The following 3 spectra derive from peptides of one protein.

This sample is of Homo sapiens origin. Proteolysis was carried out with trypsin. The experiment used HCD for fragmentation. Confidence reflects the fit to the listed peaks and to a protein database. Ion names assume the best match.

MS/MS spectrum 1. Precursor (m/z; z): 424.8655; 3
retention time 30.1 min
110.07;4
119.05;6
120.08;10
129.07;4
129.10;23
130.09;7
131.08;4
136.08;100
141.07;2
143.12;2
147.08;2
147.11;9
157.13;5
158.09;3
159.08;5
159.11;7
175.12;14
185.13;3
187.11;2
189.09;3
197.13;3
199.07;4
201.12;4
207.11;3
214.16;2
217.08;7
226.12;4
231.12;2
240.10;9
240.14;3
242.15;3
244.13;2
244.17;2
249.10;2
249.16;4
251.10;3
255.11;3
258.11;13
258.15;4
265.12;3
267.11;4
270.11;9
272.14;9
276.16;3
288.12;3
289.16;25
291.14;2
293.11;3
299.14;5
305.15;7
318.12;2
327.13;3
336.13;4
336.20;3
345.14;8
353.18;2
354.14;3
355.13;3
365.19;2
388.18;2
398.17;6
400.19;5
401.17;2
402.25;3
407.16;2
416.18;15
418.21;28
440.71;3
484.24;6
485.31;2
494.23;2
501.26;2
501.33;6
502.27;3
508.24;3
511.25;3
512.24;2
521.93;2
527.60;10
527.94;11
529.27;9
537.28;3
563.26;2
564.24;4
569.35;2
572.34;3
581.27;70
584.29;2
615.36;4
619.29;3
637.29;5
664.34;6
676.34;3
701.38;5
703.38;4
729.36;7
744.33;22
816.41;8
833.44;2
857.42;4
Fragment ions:
* 131.08 = a2
* 136.08 = immonium Y
* 141.07 = b2-H2O
* 158.09 = y1-NH3
* 159.08 = b2
* 175.12 = y1
* 189.09 = internal-SE-CO
* 199.07 = internal-SE-H2O
* 214.16 = internal-QI-CO
* 217.08 = internal-SE
* 240.10 = internal-EQ-H2O
* 242.15 = internal-QI
* 258.11 = internal-EQ
* 265.12 = internal-YE-CO
* 270.11 = b3-H2O
* 272.14 = y2-NH3
* 288.12 = b3
* 289.16 = y2
* 291.14 = y4(2+)
* 293.11 = internal-YE
* 299.14 = internal-YY-CO
* 327.13 = internal-YY
* 345.14 = internal-SEQ
* 388.18 = a4
* 398.17 = b4-H2O
* 400.19 = y3-H2O
* 401.17 = y3-NH3
* 407.16 = internal-YEN
* 416.18 = b4
* 418.21 = y3
* 484.24 = y7-H2O(2+)
* 511.25 = b5-H2O
* 529.27 = b5
* 563.26 = y4-H2O
* 564.24 = y4-NH3
* 581.27 = y4
* 744.33 = y5
* 857.42 = y6
Best match: ASEQIYYENR [0.99]

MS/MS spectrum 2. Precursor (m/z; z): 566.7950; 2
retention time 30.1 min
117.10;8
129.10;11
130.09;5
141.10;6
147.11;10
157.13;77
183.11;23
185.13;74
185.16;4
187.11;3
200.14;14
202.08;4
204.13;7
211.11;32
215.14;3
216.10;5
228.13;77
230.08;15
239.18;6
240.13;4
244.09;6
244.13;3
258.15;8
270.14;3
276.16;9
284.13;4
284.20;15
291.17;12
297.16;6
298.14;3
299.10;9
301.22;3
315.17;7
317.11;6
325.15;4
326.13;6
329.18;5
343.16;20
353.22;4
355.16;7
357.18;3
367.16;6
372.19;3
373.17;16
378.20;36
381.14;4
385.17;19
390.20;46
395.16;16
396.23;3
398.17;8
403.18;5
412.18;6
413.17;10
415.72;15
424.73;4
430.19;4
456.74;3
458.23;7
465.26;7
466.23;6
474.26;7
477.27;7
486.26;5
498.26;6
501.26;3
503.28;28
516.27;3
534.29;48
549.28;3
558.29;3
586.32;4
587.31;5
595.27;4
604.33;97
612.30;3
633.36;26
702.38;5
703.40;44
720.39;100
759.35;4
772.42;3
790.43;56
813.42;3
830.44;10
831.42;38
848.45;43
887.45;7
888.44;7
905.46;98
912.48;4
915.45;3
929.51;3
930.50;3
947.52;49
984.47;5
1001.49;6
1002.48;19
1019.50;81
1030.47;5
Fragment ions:
* 129.10 = y1-H2O
* 130.09 = y1-NH3
* 147.11 = y1
* 187.11 = internal-SV
* 200.14 = a2
* 202.08 = internal-ND-CO
* 211.11 = b2-NH3
* 215.14 = internal-TL
* 216.10 = internal-NE-CO
* 228.13 = b2
* 230.08 = internal-ND
* 244.09 = internal-NE
* 258.15 = y2-H2O
* 276.16 = y2
* 299.10 = internal-NDS-H2O
* 315.17 = a3
* 317.11 = internal-NDS
* 325.15 = b3-H2O
* 326.13 = b3-NH3
* 329.18 = internal-TLN
* 343.16 = b3
* 357.18 = internal-LNE
* 372.19 = y3-H2O
* 373.17 = y3-NH3
* 390.20 = y3
* 403.18 = internal-DSVT
* 412.18 = b4-H2O
* 413.17 = b4-NH3
* 458.23 = internal-TLNE
* 486.26 = y4-NH3
* 503.28 = y4
* 558.29 = precursor-NH3(2+)
* 586.32 = y5-H2O
* 587.31 = y5-NH3
* 604.33 = y5
* 612.30 = b6-H2O
* 703.40 = y6
* 772.42 = y7-H2O
* 790.43 = y7
* 887.45 = y8-H2O
* 888.44 = y8-NH3
* 905.46 = y8
* 1001.49 = y9-H2O
* 1002.48 = y9-NH3
* 1019.50 = y9
Best match: INDSVTLNEK [0.99]

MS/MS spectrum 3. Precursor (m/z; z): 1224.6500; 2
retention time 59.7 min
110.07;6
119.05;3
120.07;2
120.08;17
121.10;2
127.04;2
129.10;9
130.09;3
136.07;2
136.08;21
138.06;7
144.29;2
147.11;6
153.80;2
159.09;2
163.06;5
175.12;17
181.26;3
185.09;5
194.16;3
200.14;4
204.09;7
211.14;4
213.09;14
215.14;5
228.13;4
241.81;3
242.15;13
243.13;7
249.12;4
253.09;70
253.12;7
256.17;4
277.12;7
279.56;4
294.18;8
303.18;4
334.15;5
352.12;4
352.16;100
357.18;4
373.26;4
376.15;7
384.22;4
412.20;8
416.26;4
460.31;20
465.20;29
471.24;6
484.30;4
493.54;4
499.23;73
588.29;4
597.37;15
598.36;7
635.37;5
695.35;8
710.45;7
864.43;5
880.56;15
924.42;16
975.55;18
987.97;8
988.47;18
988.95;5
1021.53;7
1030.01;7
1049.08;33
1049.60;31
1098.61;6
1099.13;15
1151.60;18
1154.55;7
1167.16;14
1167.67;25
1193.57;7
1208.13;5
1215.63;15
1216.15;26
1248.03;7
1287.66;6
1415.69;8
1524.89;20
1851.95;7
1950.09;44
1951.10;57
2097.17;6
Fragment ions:
* 110.07 = immonium H
* 120.08 = immonium F
* 129.10 = y1-H2O
* 130.09 = y1-NH3
* 147.11 = y1
* 242.15 = internal-LQ
* 253.09 = b2
* 334.15 = b3-H2O
* 352.16 = b3
* 460.31 = y4
* 471.24 = a4
* 499.23 = b4
* 597.37 = y5
* 695.35 = b6
* 710.45 = y6
* 880.56 = y8
* 924.42 = b8
* 975.55 = y18(2+)
* 1030.01 = b19-NH3(2+)
* 1049.08 = y19(2+)
* 1098.61 = y20(2+)
* 1151.60 = b21(2+)
* 1167.16 = y21(2+)
* 1167.67 = y21(2+) iso1
* 1216.15 = precursor-NH3(2+)
* 1524.89 = y14
* 1851.95 = b17
* 1950.09 = y18
* 1951.10 = y18 iso1
* 2097.17 = y19
Best match: DHVFPVNDGFQALQGIIHSILK [0.99]

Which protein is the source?
Anthrax toxin receptor 1 (ANTXR1, Q9H6X2).

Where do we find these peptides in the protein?
ASEQIYYENR (127-136), DHVFPVNDGFQALQGIIHSILK (196-217), INDSVTLNEK (261-270).

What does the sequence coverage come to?
42 of 564 residues (7%).